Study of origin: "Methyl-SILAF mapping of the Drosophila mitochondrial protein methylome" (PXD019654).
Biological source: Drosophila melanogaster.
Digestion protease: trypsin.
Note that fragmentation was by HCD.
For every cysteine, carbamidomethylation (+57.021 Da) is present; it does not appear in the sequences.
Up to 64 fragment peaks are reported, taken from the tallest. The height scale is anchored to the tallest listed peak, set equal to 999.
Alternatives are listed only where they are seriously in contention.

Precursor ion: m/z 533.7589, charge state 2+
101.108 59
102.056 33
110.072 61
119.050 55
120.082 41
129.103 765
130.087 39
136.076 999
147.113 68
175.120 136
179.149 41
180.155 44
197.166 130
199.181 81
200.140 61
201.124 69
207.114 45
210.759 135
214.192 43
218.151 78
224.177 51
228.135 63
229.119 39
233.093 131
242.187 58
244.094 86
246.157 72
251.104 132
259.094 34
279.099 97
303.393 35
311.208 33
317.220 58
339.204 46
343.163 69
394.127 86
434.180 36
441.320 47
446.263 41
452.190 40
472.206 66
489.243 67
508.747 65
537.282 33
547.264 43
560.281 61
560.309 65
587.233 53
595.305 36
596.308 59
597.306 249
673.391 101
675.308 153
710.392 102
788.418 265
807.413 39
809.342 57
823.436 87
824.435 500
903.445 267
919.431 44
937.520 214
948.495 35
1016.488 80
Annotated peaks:
* 147.113 = y1 +K
* 218.151 = y2 +A
* 317.220 = y3 +V
* 446.263 = y4 +E
* 560.309 = y5 +N
* 673.391 = y6 +L
* 788.418 = y7 +D
* 903.445 = y8 +D
* 279.099 = b2 +YD
* 394.127 = b3 +D
* 129.103 = y1-H2O
* 130.087 = y1-NH3
* 200.140 = y2-H2O
* 201.124 = y2-NH3
* 251.104 = a2
* 343.163 = int(DLN)
* 472.206 = int(DLNE)
* 101.108 = immonium K
* 102.056 = immonium E
* 136.076 = immonium Y
Proposed peptides:
#1 YDDLNEVAK | near certain, 99%
Theoretical neutral mass: 1065.4979 Da; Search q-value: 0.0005; Stretches of unproven order: none